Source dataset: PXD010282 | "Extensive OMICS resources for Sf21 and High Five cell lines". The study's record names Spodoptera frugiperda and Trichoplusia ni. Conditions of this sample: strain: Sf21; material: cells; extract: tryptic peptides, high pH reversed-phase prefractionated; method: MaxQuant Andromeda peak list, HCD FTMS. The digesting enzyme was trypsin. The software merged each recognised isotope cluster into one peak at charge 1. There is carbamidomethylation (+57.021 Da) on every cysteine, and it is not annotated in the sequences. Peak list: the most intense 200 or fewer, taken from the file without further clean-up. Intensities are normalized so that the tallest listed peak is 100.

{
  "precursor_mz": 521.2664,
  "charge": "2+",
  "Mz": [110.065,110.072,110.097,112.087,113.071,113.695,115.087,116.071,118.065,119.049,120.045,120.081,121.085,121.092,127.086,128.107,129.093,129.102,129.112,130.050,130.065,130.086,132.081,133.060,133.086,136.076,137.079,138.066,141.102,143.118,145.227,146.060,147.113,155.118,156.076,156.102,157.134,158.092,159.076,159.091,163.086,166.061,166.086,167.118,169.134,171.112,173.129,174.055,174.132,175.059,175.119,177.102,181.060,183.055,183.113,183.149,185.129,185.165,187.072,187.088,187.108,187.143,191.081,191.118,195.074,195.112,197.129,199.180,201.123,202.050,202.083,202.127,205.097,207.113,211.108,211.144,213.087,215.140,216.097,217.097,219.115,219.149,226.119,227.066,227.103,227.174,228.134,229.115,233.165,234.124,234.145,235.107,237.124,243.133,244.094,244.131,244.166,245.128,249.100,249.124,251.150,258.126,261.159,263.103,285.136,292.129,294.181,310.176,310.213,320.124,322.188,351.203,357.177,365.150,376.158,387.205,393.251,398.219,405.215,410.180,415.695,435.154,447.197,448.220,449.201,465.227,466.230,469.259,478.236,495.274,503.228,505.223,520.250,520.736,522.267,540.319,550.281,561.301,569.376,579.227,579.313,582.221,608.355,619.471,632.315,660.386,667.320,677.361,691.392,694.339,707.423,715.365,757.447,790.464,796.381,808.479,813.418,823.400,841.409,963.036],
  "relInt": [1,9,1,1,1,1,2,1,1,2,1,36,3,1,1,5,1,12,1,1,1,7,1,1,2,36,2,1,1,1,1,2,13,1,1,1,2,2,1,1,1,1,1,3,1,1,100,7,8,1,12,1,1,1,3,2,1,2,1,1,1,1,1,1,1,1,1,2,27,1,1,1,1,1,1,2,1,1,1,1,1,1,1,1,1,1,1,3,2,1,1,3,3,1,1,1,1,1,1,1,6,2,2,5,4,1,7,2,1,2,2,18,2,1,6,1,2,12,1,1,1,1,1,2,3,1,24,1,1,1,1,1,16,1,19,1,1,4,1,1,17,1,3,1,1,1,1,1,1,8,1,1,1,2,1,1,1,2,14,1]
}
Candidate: SIFDIDGFK - firm
Modified residues: none
Formula: C49H72N10O15
Error: +0.4 ppm
Bond coverage: 7 of 8
Observed mass: 1040.518 Da
Order not fixed by the main ion series: S1-I2
Labelled peaks: 173.129 [a2]; 120.081 [F immonium]; 201.123 [b2]; 466.230 [y4]; 351.203 [y3]; 579.313 [y5]; 841.409 [y7]; 147.113 [y1]; 129.102 [y1-H2O]; 174.132 [a2 isotope]; 694.339 [y6]; 130.086 [y1-NH3]; 294.181 [y2]; 263.103 [int FD]; 561.301 [y5-H2O]; 121.085 [F immonium isotope]; 449.201 [y4-NH3]; 183.113 [b2-H2O]; 235.107 [int FD-CO]; 823.400 [y7-H2O]; 233.165 [int IF-CO]; 320.124 [int DGF]; 448.220 [y4-H2O]; 261.159 [int IF]; 202.127 [b2 isotope]; 177.102 [int GF-CO]; 205.097 [int GF]